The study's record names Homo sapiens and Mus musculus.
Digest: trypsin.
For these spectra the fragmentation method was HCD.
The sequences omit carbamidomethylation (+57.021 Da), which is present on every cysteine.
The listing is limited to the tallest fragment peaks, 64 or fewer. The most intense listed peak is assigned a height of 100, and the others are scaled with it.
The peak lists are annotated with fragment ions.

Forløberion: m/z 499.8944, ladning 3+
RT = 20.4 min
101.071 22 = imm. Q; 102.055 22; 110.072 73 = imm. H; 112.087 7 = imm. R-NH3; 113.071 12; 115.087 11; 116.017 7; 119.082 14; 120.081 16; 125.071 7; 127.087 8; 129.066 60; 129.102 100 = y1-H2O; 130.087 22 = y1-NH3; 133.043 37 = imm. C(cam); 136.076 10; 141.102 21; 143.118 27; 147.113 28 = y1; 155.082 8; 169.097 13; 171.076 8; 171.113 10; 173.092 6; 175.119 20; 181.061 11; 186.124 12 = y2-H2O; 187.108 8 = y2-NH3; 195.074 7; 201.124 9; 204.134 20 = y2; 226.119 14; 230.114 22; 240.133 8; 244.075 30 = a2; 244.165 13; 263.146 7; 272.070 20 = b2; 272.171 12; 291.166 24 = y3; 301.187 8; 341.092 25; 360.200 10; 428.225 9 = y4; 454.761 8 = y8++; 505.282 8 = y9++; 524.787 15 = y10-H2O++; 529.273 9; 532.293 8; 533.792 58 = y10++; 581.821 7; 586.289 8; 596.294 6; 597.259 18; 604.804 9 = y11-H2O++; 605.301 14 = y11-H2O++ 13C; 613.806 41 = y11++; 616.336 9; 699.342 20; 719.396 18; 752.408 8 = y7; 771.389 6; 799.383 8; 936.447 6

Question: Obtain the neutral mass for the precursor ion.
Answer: Applying (m/z − 1.00728) × 3 yields 1496.661 Da.

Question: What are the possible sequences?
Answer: [Gln->pyro-Glu]-QCCGTRPQVHSGK
Probability correct: 0.99
Competing matches: -

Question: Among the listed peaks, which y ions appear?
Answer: y1, y2, y3, y4, y7, y8, y9, y10 and y11.

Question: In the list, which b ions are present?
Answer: b2.

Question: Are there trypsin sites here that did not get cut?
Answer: Zero missed sites.